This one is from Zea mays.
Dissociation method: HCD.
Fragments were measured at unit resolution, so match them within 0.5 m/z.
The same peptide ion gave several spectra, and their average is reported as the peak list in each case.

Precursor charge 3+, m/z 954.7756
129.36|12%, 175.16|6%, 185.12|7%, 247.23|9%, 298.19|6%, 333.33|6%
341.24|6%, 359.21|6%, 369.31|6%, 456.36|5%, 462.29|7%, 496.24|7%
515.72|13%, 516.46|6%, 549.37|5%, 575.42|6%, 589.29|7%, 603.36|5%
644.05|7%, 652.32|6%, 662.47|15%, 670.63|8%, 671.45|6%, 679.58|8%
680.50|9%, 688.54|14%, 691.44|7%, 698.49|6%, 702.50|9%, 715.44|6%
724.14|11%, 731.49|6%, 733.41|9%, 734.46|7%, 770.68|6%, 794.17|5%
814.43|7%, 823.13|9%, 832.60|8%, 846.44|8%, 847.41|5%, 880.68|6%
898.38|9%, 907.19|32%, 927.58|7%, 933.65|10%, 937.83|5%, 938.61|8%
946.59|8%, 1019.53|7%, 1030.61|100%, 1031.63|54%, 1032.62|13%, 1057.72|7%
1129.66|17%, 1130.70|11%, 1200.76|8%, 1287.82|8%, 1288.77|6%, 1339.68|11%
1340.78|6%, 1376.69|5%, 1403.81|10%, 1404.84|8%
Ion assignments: 333.33 is y3 +GEK | 462.29 is y4 +E | 575.42 is y5 +L | 662.47 is y6 +S | 733.41 is y7 +A | 933.65 is y9 +SL | 1030.61 is y10 +P | 515.72 is y10^2+ | 1129.66 is y11 +V | 1200.76 is y12 +A | 1287.82 is y13 +S | 603.36 is b5 | 688.54 is b12^2+ | 724.14 is b13^2+ +A | 369.31 is b3-H2O | 679.58 is b12-H2O^2+ | 823.13 is b15-H2O^2+ | 359.21 is a3 | 846.44 is y8 or b7 | 1031.63 is y10 iso1 | 1288.77 is y13 iso1
Best hit: KEEN[+0.9840]TENENSQAAESAVPSLASLEGEK
Confidence in the match: unlikely
Not ruled out: KEENTENEN[+0.9840]SQAAESAVPSLASLEGEK (unlikely); KEENTEN[+0.9840]ENSQAAESAVPSLASLEGEK (unlikely); KEENTENENSQ[+0.9840]AAESAVPSLASLEGEK (unlikely)